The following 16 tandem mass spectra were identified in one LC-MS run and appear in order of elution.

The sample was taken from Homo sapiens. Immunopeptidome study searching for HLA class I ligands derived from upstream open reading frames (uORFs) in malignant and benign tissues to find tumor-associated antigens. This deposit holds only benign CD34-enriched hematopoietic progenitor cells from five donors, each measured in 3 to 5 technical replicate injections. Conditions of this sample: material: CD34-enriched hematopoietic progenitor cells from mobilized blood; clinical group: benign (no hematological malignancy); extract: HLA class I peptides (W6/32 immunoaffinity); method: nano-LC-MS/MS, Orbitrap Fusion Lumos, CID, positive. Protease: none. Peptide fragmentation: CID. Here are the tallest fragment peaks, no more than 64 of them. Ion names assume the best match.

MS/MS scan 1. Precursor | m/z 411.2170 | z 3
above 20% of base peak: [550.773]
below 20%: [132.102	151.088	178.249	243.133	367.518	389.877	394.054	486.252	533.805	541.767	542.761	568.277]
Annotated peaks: y1 +L at 132.102, b4 at 568.277, b7^2 +KQF at 486.252, b8^2 +E at 550.773, y2-H2O at 243.133, b8-H2O^2 at 541.767
Assignment: KYFEKQFEL
Posterior probability: 0.90
Competing matches: -

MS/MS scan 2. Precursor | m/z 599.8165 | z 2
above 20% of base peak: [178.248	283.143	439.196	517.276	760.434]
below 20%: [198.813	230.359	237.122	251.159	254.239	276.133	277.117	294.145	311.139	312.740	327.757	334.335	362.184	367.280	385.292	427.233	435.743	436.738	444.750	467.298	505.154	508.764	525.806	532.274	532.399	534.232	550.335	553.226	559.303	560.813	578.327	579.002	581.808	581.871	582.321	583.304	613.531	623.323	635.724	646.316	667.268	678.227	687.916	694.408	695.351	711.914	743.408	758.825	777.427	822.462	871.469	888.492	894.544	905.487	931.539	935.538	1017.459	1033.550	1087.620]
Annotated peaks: y2 +QF at 294.145, y6 at 760.434, y7 +Q at 888.492, y7^2 at 444.750, b2 +FY at 311.139, b3 +Q at 439.196, b6 +PKI at 777.427, b7 +Q at 905.487, b8 +Q at 1033.550, b8^2 at 517.276, y2-H2O at 276.133, y2-NH3 at 277.117, y6-NH3 at 743.408, y7-NH3 at 871.469, b8-NH3^2 at 508.764, a2 at 283.143, internal QPKI at 467.298
Assignment: FYQPKIQQF
Posterior probability: 0.99
Competing matches: -

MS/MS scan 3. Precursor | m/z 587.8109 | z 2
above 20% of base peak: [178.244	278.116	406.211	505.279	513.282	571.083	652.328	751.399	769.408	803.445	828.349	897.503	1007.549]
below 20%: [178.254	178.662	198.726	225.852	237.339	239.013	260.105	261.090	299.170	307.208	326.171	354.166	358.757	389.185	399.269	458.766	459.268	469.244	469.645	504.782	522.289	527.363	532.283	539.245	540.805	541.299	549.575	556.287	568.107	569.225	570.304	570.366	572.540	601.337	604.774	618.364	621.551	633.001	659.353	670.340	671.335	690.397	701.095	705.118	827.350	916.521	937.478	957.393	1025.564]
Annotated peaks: y2 +QM at 278.116, y3 +K at 406.211, y4 +V at 505.279, y5 +L at 618.364, y7 +GQ at 803.445, y8 +I at 916.521, y8^2 at 458.766, b6 at 670.340, b7 +V at 769.408, b8 +K at 897.503, b9 +Q at 1025.564, b9^2 at 513.282, y2-H2O at 260.105, y2-NH3 at 261.090, y3-NH3 at 389.185, y5-NH3 at 601.337, b3-H2O at 354.166, b5-H2O at 539.245, b6-H2O at 652.328, b7-H2O at 751.399, b9-H2O at 1007.549, internal IGQ at 299.170, y8^2 M+1 at 459.268
Assignment: EEIGQLVKQM
Posterior probability: 0.99
Competing matches: -

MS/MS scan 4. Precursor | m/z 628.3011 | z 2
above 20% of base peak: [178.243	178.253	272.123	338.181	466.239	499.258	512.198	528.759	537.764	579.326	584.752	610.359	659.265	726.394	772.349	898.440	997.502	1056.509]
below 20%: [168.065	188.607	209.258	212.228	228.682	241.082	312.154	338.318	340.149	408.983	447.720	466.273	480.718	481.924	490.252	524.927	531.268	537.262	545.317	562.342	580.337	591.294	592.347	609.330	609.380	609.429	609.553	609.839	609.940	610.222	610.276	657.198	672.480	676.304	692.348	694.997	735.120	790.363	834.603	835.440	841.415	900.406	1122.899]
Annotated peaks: y2 +RY at 338.181, y3 +Q at 466.239, y4 +I at 579.326, y5 +F at 726.394, y6 +D at 841.415, y7 +G at 898.440, y8 +V at 997.502, y8^2 at 499.258, b7 at 790.363, b9^2 +QR at 537.764, y8-H2O^2 at 490.252, b2-H2O at 241.082, b3-H2O at 340.149, b5-H2O at 512.198, b6-H2O at 659.265, b7-H2O at 772.349, b8-H2O at 900.406, b9-H2O at 1056.509, b9-H2O^2 at 528.759, internal VGD at 272.123, internal FIQR at 545.317
Assignment: EEVGDFIQRY
Posterior probability: 0.99
Competing matches: -

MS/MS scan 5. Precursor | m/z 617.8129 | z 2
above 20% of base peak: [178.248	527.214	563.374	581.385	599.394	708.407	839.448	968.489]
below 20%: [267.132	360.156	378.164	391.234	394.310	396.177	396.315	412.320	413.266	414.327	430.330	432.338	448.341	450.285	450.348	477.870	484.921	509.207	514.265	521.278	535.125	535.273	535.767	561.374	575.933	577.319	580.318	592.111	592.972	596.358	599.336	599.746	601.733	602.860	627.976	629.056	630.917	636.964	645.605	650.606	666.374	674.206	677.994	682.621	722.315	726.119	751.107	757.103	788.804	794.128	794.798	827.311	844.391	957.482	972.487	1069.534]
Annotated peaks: y2 +TF at 267.132, y3 +E at 396.177, y4 +M at 527.214, y7 +AFV at 844.391, y8 +K at 972.487, b3 +VYK at 391.234, b6 +AFV at 708.407, b7 +M at 839.448, b8 +E at 968.489, b9 +T at 1069.534, b9^2 at 535.273, y3-H2O at 378.164, y4-H2O at 509.207, internal VME at 360.156
Assignment: VYKAFVMETF
Posterior probability: 0.99
Competing matches: -

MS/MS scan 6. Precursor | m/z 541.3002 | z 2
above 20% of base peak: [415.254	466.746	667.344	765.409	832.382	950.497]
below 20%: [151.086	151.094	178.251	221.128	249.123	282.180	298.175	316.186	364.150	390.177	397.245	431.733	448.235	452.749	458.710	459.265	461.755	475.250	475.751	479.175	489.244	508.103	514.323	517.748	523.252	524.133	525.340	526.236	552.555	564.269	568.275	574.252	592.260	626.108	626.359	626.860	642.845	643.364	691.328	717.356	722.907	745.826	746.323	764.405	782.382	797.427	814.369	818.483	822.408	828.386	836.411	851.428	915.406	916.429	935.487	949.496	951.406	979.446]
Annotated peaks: y4 at 415.254, y5 +V at 514.323, y6 +E at 643.364, b4 at 568.275, b5 +V at 667.344, b7 +PS at 851.428, b8 +V at 950.497, b8^2 at 475.751, y4-H2O at 397.245, y8-H2O at 935.487, b8-H2O^2 at 466.746
Assignment: KYFEVPSVL
Posterior probability: 0.99
Competing matches: -
Probably mixed in: TFDDIVHSF [z=2] - b2 at 249.123, b3 at 364.150, y3 at 390.177, b4 at 479.175, y4 at 489.244, b5 at 592.260, b6 at 691.328, y6 at 717.356, b7 at 828.386, y7 at 832.382, y8 at 979.446

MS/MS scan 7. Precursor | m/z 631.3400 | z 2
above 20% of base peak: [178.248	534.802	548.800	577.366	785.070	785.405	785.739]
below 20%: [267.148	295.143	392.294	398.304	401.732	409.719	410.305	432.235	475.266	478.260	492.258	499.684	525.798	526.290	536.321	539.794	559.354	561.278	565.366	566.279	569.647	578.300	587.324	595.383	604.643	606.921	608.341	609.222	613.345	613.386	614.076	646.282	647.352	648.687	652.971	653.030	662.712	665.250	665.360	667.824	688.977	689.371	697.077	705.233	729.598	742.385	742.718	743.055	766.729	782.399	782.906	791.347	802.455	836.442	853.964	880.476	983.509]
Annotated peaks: b3 +RFQ at 432.235, b4 +E at 561.278, b5 +K at 689.371, b6 +F at 836.442, b7 +F at 983.509, b7^2 at 492.258, b8^2 +I at 548.800, b6-H2O^2 at 409.719, b8-H2O^2 at 539.794
Assignment: RFQEKFFIF
Posterior probability: 0.99
Competing matches: -

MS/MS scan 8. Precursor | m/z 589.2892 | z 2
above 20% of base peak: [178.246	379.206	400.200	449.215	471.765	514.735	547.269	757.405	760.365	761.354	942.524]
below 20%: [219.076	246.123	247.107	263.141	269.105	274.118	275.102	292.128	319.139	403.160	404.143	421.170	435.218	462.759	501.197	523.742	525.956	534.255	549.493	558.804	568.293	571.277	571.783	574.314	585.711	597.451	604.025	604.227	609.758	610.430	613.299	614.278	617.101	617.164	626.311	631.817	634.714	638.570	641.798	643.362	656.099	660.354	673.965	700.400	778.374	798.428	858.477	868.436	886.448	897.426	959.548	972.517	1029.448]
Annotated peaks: y2 +ML at 263.141, y3 +H at 400.200, y4 +F at 547.269, y5 +L at 660.354, y6 +P at 757.405, y6^2 at 379.206, y7 +E at 886.448, b2 +QY at 292.128, b3 +E at 421.170, b6 +PLF at 778.374, b8^2 +HM at 523.742, y7-H2O at 868.436, b2-H2O at 274.118, b2-NH3 at 275.102, b3-H2O at 403.160, b3-NH3 at 404.143, b4-NH3 at 501.197, b5-H2O at 613.299, b5-NH3 at 614.278, b6-H2O at 760.365, b6-NH3 at 761.354, b7-H2O at 897.426, b7-H2O^2 at 449.215, b8-NH3 at 1029.448, b8-H2O^2 at 514.735, internal HM at 269.105, internal PLFHM at 626.311
Assignment: QYEPLFHML
Posterior probability: 0.99
Competing matches: -

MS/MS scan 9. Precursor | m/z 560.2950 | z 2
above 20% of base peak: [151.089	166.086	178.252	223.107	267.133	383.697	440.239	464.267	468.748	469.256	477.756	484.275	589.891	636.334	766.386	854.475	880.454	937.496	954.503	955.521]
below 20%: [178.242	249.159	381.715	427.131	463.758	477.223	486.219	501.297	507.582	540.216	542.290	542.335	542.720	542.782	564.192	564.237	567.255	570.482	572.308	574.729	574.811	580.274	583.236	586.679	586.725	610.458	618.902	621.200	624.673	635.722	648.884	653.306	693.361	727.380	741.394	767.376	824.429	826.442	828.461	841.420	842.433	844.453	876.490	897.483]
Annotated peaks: y1 +F at 166.086, y2 +G at 223.107, y7 at 828.461, b7 at 897.483, b8 +G at 954.503, b8^2 at 477.756, b5-H2O at 653.306, b6-H2O at 766.386, b6-NH3 at 767.376, b6-H2O^2 at 383.697, b7-NH3 at 880.454, b7-H2O^2 at 440.239, b8-H2O^2 at 468.748
Assignment: QYLEHILGF
Posterior probability: 0.90
Competing matches: -
Probably mixed in: IYVHDLLTF [z=2] - y2 at 267.133, b6 at 741.394, y7 at 844.453, b7 at 854.475, b8 at 955.521

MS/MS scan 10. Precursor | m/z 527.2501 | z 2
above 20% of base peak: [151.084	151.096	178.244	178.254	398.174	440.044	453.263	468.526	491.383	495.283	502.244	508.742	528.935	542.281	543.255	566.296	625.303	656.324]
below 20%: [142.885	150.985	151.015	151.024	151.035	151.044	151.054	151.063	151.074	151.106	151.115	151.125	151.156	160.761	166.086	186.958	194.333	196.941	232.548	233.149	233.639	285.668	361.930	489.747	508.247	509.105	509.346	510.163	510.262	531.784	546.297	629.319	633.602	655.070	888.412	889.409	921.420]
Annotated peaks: y1 +F at 166.086, y3 +TM at 398.174, y5 +LN at 625.303, b5 at 542.281, b6 +N at 656.324, b8 +TM at 888.412
Assignment: AEDILNTMF
Posterior probability: 0.90
Competing matches: -

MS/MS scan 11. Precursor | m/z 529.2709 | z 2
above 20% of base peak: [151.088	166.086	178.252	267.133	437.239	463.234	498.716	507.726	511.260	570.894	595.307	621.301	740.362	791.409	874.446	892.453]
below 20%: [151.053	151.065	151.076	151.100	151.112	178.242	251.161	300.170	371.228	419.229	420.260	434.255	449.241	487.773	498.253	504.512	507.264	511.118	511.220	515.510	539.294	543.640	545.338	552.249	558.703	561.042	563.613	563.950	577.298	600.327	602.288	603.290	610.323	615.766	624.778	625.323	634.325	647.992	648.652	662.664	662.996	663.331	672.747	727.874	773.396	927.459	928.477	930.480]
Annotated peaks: y1 +F at 166.086, y2 +T at 267.133, y4 +GL at 437.239, y6 +GT at 595.307, b2 +IW at 300.170, b3 +Y at 463.234, b5 +GT at 621.301, b7 +GL at 791.409, b8 +T at 892.453, y4-H2O at 419.229, y6-H2O at 577.298, y7-H2O at 740.362, b5-H2O at 603.290, b7-H2O at 773.396, b8-H2O at 874.446
Assignment: IWYGTGLTF
Posterior probability: 0.99
Competing matches: -

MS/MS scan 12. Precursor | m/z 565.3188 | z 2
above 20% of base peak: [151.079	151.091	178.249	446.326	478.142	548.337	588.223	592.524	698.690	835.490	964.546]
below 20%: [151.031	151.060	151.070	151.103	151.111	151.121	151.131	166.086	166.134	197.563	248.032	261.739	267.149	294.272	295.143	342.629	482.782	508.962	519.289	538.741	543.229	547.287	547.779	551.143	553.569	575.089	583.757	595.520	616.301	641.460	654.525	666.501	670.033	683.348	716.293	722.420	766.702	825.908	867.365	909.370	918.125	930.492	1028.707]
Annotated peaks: y1 +F at 166.086, y7 at 835.490, b2 +FF at 295.143, b6 at 722.420, b8 +EL at 964.546, b8^2 at 482.782, a2 at 267.149
Assignment: FFLKVSELF
Posterior probability: 0.85
Competing matches: -

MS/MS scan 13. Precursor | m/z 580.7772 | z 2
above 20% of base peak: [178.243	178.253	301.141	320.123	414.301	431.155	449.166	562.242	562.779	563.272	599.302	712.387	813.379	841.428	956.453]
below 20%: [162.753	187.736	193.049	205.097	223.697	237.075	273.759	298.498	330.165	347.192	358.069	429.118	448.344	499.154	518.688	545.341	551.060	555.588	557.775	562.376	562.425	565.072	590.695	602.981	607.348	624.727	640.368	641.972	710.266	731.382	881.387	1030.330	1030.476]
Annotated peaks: y1 +W at 205.097, y2 +D at 320.123, y3 +E at 449.166, b5 at 599.302, b6 +L at 712.387, b7 +E at 841.428, b8 +D at 956.453, y3-H2O at 431.155
Assignment: QEIDILEDW
Posterior probability: 0.99
Competing matches: -

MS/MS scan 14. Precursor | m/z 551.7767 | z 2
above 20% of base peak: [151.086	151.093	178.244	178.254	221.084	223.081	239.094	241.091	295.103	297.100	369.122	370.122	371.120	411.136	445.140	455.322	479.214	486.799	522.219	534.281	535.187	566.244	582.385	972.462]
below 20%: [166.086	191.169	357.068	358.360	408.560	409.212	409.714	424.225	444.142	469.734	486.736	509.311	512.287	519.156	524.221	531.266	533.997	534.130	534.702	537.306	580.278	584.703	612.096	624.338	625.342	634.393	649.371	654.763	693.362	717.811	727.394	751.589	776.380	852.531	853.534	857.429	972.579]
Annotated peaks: y1 +F at 166.086, y4 +PSE at 479.214, y5 +S at 566.244, b3 +FYL at 424.225, b4 +I at 537.306, b5 +S at 624.338, a4 at 509.311
Assignment: FYLISPSEF
Posterior probability: 0.90
Competing matches: -

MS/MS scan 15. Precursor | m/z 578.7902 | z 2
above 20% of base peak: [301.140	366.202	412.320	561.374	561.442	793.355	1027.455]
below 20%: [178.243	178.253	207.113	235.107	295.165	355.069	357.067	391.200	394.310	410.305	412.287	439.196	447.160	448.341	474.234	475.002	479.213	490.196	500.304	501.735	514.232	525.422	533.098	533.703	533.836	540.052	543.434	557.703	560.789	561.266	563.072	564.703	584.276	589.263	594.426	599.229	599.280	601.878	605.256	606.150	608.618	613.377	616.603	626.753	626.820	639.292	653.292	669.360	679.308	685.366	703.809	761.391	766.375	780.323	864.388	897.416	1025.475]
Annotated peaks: y3 +MQL at 391.200, b5 at 653.292, b6 +L at 766.375, b7 +M at 897.416, b8 +Q at 1025.475
Assignment: VYFENLMQL
Posterior probability: 0.90
Competing matches: -
Probably mixed in: YYYVGFAYL [z=2] - y2 at 295.165, y3 at 366.202, b3 at 490.196, b4 at 589.263, y6 at 669.360, b6 at 793.355, b7 at 864.388, b8 at 1027.455

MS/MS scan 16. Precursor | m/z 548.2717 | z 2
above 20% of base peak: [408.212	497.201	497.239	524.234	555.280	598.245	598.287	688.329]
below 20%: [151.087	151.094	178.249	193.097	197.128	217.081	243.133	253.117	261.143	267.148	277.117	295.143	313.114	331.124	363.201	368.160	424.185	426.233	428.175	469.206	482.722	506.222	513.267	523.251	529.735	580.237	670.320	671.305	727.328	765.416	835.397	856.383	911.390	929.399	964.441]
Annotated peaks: y2 +EL at 261.143, y3 +F at 408.212, y4 +F at 555.280, y6 +PL at 765.416, b2 +SE at 217.081, b3 +N at 331.124, b4 +P at 428.175, b6 +LF at 688.329, b7 +F at 835.397, b8 +E at 964.441, y2-H2O at 243.133, b3-H2O at 313.114, b5-H2O at 523.251, b5-NH3 at 524.234, b6-H2O at 670.320, b6-NH3 at 671.305, internal FF-CO at 267.148, internal FE at 277.117, internal FF at 295.143, internal FFE at 424.185
Assignment: SENPLFFEL
Posterior probability: 0.99
Competing matches: -